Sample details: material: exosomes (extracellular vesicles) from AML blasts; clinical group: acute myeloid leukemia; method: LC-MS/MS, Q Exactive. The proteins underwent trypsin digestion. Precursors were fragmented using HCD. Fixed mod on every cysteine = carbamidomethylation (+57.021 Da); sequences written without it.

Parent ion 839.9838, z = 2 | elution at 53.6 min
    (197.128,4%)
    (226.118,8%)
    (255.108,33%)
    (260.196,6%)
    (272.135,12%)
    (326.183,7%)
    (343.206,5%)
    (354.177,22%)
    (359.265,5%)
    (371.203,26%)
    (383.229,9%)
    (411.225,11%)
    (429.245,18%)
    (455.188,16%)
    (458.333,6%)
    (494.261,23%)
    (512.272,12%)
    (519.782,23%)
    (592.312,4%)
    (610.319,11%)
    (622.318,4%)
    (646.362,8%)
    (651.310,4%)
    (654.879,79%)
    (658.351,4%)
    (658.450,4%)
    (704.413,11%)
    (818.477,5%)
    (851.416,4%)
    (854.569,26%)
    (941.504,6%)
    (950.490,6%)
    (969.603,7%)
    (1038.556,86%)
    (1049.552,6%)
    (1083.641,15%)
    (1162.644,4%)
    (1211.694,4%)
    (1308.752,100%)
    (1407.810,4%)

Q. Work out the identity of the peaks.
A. 197.128 [internal VP], 226.118 [internal PQ], 255.108 [b2-NH3], 260.196 [y2], 272.135 [b2], 343.206 [a3], 354.177 [b3-NH3], 359.265 [y3], 371.203 [b3], 455.188 [internal PQND], 458.333 [y4], 646.362 [y12-NH3^2], 651.310 [internal PQNDPV], 654.879 [y12^2], 658.450 [y6], 704.413 [y13^2], 854.569 [y8], 969.603 [y9], 1083.641 [y10], 1211.694 [y11], 1308.752 [y12], 1407.810 [y13]

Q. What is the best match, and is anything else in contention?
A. R[Deamidated]NVPQNDPVTVVVLK
Match confidence: 99%

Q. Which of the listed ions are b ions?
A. b2 and b3.

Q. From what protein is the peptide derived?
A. Myeloid cell nuclear differentiation antigen (MNDA, P41218), residues 204 to 218.